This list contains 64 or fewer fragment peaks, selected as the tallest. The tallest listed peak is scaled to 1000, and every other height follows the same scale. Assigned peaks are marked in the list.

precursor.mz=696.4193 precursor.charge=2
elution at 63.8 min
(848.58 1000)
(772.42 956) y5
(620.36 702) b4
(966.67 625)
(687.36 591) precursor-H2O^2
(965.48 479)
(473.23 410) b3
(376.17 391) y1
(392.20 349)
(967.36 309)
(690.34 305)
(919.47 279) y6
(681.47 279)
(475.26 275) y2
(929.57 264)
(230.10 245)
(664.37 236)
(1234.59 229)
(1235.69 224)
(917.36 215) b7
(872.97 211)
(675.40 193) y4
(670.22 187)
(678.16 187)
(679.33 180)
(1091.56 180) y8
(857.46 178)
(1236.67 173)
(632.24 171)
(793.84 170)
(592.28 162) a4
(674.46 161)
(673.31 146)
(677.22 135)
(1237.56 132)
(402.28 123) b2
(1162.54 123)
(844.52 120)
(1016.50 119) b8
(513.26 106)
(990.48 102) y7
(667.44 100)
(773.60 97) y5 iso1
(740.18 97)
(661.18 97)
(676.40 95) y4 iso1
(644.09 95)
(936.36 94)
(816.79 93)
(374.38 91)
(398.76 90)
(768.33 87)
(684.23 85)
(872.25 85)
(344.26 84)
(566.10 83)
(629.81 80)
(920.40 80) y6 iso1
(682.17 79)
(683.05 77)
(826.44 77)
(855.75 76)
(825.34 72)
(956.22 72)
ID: [+229.1629]-ATAFPAEVK[+229.1629] 99%
Chemical formula: C59[13C]8H108N12[15N]2O17
Bond coverage: 7 of 8
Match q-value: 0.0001
Source protein: Dedicator of cytokinesis protein 11 (DOCK11, Q5JSL3)
Organism: Homo sapiens
Precursor neutral mass: 1390.824 Da

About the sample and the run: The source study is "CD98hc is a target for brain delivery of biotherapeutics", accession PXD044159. This sample is of Homo sapiens origin. Protein cleavage by trypsin. The mass spectrometer used was Orbitrap Fusion, with CID as the fragmentation method. Fragment masses are of low resolution, good to about 0.5 m/z.